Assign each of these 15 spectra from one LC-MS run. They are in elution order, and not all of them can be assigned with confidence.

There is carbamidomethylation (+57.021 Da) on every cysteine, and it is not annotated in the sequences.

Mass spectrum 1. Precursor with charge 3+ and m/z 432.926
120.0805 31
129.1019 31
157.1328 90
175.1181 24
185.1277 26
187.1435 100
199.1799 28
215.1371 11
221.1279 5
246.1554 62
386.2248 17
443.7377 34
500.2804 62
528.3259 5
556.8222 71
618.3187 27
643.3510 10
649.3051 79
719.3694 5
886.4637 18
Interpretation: ALIIDKDKQPR [probable]; else ALLIDKDKQPR [unlikely]
Modified residues: none | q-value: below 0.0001
What each peak is, assuming the first: y1 (175.12), y4 (528.33), y5 (643.35), y6++ (386.22), y7 (886.46), y7++ (443.74), y8++ (500.28), y9++ (556.82), b2 (185.13), a2 (157.13)

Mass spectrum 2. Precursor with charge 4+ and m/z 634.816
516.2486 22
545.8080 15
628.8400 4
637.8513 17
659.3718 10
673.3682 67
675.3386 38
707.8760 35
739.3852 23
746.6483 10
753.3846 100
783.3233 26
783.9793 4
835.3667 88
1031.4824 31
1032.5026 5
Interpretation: RPQGARPVEVPSACPVCGSQVER [probable]
Modified residues: only the fixed ones | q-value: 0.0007
What each peak is: y6 (675.34), y7 (835.37), y9 (1031.48), y9++ (516.25), b10++ (545.81), b12++ (637.85), b13++ (673.37), b14++ (753.38), b12-H2O++ (628.84)

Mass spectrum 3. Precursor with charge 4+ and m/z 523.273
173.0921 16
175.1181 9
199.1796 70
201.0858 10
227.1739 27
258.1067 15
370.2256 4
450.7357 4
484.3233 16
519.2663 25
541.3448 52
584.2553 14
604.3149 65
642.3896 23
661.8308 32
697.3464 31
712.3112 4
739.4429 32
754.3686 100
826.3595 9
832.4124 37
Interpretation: LLAEGVNADGIHGDRPQATR [probable]
Modified residues: none | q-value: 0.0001
What each peak is: y1 (175.12), y8++ (450.74), y9++ (519.27), y11++ (604.31), y12++ (661.83), y13++ (697.35), y14++ (754.37), y16++ (832.41), b2 (227.17), a2 (199.18), AT internal (173.09), AE internal (201.09), AEG internal (258.11)
Looks chimeric with: NQHGFQNPTGPVIR, charge 3, m/z 522.27; its peaks: y4 (484.32), y5 (541.34), b5 (584.26), y6 (642.39), b6 (712.31), y7 (739.44), b7 (826.36)

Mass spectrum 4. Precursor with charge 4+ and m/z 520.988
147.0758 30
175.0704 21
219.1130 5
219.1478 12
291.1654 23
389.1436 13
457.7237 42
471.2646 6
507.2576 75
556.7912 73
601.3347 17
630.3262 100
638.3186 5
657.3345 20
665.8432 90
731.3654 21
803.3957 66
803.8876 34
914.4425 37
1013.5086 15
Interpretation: SSDGEGSMAFVVTHRNDGSK [probable]
Modified residues: none | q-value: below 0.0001
What each peak is: y3 (291.17), y8 (914.44), y8++ (457.72), y9 (1013.51), y9++ (507.26), y10++ (556.79), y11++ (630.33), y12++ (665.84), y13++ (731.37), y15++ (803.40), b2 (175.07), y12-NH3++ (657.33), a2 (147.08), AF internal (219.11)

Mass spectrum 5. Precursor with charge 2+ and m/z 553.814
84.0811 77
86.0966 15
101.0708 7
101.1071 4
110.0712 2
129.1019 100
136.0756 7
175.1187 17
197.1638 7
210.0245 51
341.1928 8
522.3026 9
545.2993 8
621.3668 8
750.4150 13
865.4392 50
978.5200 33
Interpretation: KLDEVAYIR [confident]
Modified residues: none | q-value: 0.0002
What each peak is: y1 (175.12), y4 (522.30), y5 (621.37), y6 (750.42), y7 (865.44), y8 (978.52), a1 (101.11), prec-NH3++ (545.30), K-NH3 immonium (84.08), L/I immonium (86.10), Y immonium (136.08)

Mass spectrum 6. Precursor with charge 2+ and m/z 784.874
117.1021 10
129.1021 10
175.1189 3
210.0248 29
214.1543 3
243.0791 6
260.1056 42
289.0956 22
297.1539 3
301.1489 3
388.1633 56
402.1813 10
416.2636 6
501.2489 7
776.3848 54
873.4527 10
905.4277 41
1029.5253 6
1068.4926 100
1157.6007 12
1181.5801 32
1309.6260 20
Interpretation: VCQIYEGTSDIQR [confident]
Modified residues: only the fixed ones | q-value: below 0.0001
What each peak is: y1 (175.12), y3 (416.26), y7 (776.38), y8 (905.43), y9 (1068.49), y10 (1181.58), y11 (1309.63), b2 (260.11), b3 (388.16), b4 (501.25), CQ internal (289.10), CQI internal (402.18)

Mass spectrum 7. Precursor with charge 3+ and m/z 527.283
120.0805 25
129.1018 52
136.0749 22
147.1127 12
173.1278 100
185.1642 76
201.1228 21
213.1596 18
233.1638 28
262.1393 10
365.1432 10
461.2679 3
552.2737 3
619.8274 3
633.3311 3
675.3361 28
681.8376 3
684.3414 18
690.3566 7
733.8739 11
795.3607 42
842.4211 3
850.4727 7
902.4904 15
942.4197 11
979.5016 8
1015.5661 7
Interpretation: LVEMKEFELAKDK [possible]; else IVEMKEFELAKDK [possible]; else VIEMKEFELAKDK [unlikely]
What each peak is, assuming the first: y1 (147.11), y2 (262.14), y4 (461.27), y7 (850.47), y8 (979.50), y10++ (619.83), y11++ (684.34), y12++ (733.87), b2 (213.16), y1-H2O (129.10), y11-H2O++ (675.34), a2 (185.16), F immonium (120.08)

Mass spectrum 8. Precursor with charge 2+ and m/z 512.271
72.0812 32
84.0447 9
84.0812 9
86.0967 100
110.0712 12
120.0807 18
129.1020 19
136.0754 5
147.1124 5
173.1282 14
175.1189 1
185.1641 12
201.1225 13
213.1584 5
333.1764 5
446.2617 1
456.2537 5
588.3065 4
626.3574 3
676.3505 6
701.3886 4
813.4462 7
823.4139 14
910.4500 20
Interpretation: ISFTELGEK [confident]
Modified residues: none | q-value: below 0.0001
What each peak is: y1 (147.11), y3 (333.18), y4 (446.26), y6 (676.35), y7 (823.41), y8 (910.45), b2 (201.12), y1-H2O (129.10), a2 (173.13), E-H2O immonium (84.04), K-NH3 immonium (84.08), L/I immonium (86.10), F immonium (120.08)
Looks chimeric with: LRGEVAVMDIHDETGKVIVEQGR, charge 5, m/z 511.07; its peaks: y1 (175.12), b4 (456.25), y5 (588.31), b6 (626.36), y6 (701.39)

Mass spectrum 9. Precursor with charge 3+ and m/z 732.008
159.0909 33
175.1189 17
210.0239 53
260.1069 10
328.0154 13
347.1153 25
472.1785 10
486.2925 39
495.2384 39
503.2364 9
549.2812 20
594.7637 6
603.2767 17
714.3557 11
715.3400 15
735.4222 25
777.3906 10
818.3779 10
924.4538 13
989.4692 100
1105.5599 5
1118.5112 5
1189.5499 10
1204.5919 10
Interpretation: WCLVHATHAEPDEVTAMAR [probable]
Modified residues: only the fixed ones | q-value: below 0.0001
What each peak is: y1 (175.12), y5 (549.28), y7 (777.39), y9 (989.47), y9++ (495.24), y10 (1118.51), y11 (1189.55), y15++ (818.38), y17++ (924.45), b2 (347.12), b8++ (503.24), b10++ (603.28), W immonium (159.09)

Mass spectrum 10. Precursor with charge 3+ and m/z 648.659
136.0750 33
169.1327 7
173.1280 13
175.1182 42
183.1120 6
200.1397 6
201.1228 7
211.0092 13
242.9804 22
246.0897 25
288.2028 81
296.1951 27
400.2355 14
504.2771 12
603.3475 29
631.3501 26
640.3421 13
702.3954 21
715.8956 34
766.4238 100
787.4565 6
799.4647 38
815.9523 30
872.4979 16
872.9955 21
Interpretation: MNMQTLHTSTPVVTDLR [probable]
Modified residues: none | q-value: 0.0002
What each peak is: y1 (175.12), y2 (288.20), y4 (504.28), y5 (603.35), y7 (799.46), y7++ (400.24), b2 (246.09), PVV internal (296.20)

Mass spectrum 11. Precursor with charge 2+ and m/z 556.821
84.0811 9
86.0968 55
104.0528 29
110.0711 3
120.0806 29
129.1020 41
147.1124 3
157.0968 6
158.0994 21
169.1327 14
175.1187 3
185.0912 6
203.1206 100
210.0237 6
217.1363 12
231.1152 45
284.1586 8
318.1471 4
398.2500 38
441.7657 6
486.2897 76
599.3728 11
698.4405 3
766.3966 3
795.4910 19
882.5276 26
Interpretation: MVSPVIPLEK [confident]
Modified residues: none | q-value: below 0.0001
What each peak is: y1 (147.11), y4 (486.29), y5 (599.37), y6 (698.44), y7 (795.49), y7++ (398.25), y8 (882.53), y8++ (441.77), b2 (231.12), b3 (318.15), y1-H2O (129.10), a2 (203.12), SP-CO internal (157.10), SP internal (185.09), VSP internal (284.16), K-NH3 immonium (84.08), L/I immonium (86.10), M immonium (104.05)

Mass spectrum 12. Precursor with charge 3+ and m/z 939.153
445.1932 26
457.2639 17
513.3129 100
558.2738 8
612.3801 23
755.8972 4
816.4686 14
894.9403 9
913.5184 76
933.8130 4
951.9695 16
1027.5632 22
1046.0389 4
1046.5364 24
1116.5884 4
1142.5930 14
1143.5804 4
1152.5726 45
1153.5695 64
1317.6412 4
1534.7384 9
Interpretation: KRAELLNAQSGINDYDNPGFVPLQR [probable]
Modified residues: none | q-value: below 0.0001
What each peak is: y4 (513.31), y5 (612.38), y7 (816.47), y8 (913.52), y8++ (457.26), y9 (1027.56), y10 (1142.59), y13 (1534.74), b14++ (755.90), b16++ (894.94), b17++ (951.97)

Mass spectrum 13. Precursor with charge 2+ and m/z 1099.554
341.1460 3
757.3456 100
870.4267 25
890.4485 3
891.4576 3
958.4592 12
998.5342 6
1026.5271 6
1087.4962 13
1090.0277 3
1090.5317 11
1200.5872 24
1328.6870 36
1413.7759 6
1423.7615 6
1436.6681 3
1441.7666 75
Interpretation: [Gln->pyro-Glu]-QIRDEAYVEIKLPGADQAAQ [probable]
Modified residues: cyclisation to pyroglutamate on the N-terminus | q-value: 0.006
What each peak is: y8 (757.35), y9 (870.43), y10 (998.53), b8 (958.46), b9 (1087.50), b10 (1200.59), b11 (1328.69), b12 (1441.77), b16++ (891.46), b19++ (1026.53), b12-H2O (1423.76), a12 (1413.78), prec-H2O++ (1090.53), PGAD internal (341.15)

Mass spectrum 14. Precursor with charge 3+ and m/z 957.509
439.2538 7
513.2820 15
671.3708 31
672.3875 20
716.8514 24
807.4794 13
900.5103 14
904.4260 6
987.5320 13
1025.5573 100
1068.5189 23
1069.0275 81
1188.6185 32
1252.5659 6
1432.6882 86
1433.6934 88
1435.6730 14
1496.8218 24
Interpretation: SELTKIEVSPLLDAWYPEKPINKAE [probable]
Modified residues: none | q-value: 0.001
What each peak is: y6 (671.37), y9 (1025.56), y9++ (513.28), y10 (1188.62), b6 (672.39), b8 (900.51), b9 (987.53), b14 (1496.82), PLLD internal (439.25)

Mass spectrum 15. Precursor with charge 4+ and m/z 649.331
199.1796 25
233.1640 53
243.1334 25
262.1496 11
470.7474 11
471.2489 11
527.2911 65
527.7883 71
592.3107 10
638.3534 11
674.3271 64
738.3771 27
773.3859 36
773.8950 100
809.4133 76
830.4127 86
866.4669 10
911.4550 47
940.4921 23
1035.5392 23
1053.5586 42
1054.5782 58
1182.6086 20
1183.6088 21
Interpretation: ADRPFSVGFAAETEHLLDYATRK [probable]
Modified residues: none | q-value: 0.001
What each peak is: y5 (638.35), y7 (866.47), y12++ (738.38), y13++ (773.90), y14++ (809.41), y16++ (911.46), b6 (674.33), b7 (773.39), b8 (830.41)

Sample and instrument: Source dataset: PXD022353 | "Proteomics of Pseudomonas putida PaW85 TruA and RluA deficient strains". Origin (species): Pseudomonas putida KT2440. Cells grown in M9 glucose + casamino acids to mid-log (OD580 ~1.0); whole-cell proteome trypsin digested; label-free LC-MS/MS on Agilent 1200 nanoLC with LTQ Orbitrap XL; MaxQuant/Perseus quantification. The sample: strain: PaW85 (KT2440 isogenic); material: whole cells; genotype: rluA deletion; medium: M9 glucose + casamino acids; time: mid-log phase. Protein digestion was performed with trypsin. Instrument for these spectra: LTQ Orbitrap XL.